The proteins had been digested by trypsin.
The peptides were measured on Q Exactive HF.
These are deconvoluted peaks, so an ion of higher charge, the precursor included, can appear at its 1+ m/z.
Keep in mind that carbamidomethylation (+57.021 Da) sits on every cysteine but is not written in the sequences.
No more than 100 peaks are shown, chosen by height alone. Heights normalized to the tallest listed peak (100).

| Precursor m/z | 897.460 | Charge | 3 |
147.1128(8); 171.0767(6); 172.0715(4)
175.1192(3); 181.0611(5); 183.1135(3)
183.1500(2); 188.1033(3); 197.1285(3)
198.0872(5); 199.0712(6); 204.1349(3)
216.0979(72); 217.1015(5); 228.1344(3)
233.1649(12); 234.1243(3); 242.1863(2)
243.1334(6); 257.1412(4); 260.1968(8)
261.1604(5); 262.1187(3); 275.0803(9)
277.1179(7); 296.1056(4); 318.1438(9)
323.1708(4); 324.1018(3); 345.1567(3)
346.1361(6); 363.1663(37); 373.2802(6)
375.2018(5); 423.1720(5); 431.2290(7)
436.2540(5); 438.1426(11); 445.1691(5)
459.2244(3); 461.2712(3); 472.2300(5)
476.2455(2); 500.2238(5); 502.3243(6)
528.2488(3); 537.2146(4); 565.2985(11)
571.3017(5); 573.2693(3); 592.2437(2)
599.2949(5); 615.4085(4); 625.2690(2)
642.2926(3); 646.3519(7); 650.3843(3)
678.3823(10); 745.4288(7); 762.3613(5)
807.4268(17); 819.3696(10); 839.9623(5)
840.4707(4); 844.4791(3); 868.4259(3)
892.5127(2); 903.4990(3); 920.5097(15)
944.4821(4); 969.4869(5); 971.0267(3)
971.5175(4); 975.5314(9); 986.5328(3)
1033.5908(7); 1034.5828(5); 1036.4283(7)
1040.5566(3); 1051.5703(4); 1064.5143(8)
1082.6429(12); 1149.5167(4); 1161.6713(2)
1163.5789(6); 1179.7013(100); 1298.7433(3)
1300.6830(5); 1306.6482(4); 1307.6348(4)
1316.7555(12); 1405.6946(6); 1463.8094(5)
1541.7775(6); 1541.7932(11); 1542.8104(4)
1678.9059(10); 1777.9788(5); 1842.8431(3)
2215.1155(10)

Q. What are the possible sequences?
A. TNFLNCYVSQFHPPQIEIELLK
Probability correct: 99%
Next best: none found

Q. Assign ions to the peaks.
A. y1 (147.1128), y2 (260.1968), y3 (373.2802), y4 (502.3243), y5 (615.4085), y9 (1082.6429), y10 (1179.7013), y11 (1316.7555), y12 (1463.8094), y14 (1678.9059), y14^2+ (839.9623), y15 (1777.9788), y16^2+ (971.0267), y18 (2215.1155), b2 (216.0979), b3 (363.1663), b4 (476.2455), y2-18 (242.1863), y11-18 (1298.7433), b2-18 (198.0872), b2-17 (199.0712), b3-18 (345.1567), b3-17 (346.1361), b4-17 (459.2244), b5-17 (573.2693), a2 (188.1033), internal LN (228.1344), internal FL-28 (233.1649), internal NF-28 (234.1243), internal IE (243.1334), internal FL (261.1604), internal NF (262.1187), internal NC (275.0803), internal CY-28 (296.1056), internal PPQ (323.1708), internal CY (324.1018), internal NFL (375.2018), internal CYV (423.1720), internal PPQI (436.2540), internal NCY (438.1426), internal SQFH (500.2238), internal NCYV (537.2146), internal PPQIE (565.2985), internal PPQIEI (678.3823), b2 iso1 (217.1015), y14^2+ iso1 (840.4707)

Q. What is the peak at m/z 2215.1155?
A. The identity of the m/z 2215.1155 peak is y18: the last 18 residues (NCYVSQFHPPQIEIELLK), charge 1+.

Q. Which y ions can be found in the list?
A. y1, y2, y3, y4, y5, y9, y10, y11, y12, y14, y15, y16 and y18.